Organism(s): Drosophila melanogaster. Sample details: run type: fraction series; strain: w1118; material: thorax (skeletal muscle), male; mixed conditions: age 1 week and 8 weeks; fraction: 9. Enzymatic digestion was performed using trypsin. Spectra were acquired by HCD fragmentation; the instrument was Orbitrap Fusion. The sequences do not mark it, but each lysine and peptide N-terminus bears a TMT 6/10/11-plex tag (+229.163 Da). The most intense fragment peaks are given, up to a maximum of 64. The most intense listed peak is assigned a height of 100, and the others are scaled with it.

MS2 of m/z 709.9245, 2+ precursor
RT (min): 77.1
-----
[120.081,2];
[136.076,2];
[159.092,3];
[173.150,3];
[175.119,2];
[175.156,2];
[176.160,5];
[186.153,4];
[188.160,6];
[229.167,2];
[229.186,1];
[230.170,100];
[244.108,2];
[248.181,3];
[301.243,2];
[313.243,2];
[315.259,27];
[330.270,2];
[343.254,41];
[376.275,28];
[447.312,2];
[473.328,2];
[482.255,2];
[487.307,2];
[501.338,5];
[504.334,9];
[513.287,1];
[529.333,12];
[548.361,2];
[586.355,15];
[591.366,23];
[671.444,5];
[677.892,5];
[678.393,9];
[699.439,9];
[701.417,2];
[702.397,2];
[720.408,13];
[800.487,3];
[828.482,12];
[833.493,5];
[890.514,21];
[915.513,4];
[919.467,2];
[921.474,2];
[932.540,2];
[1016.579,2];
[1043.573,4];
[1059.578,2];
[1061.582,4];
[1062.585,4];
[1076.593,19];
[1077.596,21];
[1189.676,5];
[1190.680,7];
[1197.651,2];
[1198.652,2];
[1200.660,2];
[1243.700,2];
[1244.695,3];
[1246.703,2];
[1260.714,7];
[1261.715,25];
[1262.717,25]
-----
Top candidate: LWGLESQK, probability 99%
Modified residues: only the fixed ones; Calculated mass: 1417.8335 Da; Backbone bonds with an ion: 7 of 7
Fragment matches:
-----
[120.081,2] ?;
[136.076,2] ?;
[159.092,3] immonium W;
[173.150,3] ?;
[175.119,2] ?;
[175.156,2] ?;
[176.160,5] ?;
[186.153,4] ?;
[188.160,6] ?;
[229.167,2] ?;
[229.186,1] ?;
[230.170,100] whole tag;
[244.108,2] int(WG);
[248.181,3] ?;
[301.243,2] ?;
[313.243,2] ?;
[315.259,27] a1;
[330.270,2] ?;
[343.254,41] b1;
[376.275,28] y1;
[447.312,2] ?;
[473.328,2] ?;
[482.255,2] ?;
[487.307,2] y2-NH3;
[501.338,5] a2;
[504.334,9] y2;
[513.287,1] ?;
[529.333,12] b2;
[548.361,2] ?;
[586.355,15] b3;
[591.366,23] y3;
[671.444,5] a4;
[677.892,5] ?;
[678.393,9] ?;
[699.439,9] b4;
[701.417,2] precursor-NH3^2+;
[702.397,2] y4-H2O;
[720.408,13] y4;
[800.487,3] a5;
[828.482,12] b5;
[833.493,5] y5;
[890.514,21] y6;
[915.513,4] b6;
[919.467,2] ?;
[921.474,2] ?;
[932.540,2] ?;
[1016.579,2] ?;
[1043.573,4] b7;
[1059.578,2] ?;
[1061.582,4] ?;
[1062.585,4] ?;
[1076.593,19] y7;
[1077.596,21] y7 M+1;
[1189.676,5] ?;
[1190.680,7] ?;
[1197.651,2] ?;
[1198.652,2] ?;
[1200.660,2] ?;
[1243.700,2] ?;
[1244.695,3] ?;
[1246.703,2] ?;
[1260.714,7] ?;
[1261.715,25] ?;
[1262.717,25] ?
-----